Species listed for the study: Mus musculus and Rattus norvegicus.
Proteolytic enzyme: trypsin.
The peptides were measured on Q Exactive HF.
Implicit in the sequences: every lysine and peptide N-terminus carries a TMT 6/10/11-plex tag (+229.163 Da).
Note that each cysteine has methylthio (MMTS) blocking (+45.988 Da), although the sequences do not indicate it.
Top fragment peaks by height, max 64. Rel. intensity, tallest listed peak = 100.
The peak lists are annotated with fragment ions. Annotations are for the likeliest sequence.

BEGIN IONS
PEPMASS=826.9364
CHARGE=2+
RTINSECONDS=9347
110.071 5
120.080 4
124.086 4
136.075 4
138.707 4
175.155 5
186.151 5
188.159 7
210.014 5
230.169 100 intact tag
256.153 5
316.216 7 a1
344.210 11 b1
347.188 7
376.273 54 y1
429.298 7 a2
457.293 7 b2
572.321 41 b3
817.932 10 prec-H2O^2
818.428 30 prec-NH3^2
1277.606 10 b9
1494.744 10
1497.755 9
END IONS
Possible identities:
* NIDQCSEIVK | highly likely, 90%
PTMs: only the fixed ones
Elemental formula: C64[13C]8H123N15[15N]2O22S2
Calculated mass: 1651.8679 Da
Matched intensity: 79%
Organism: Rattus norvegicus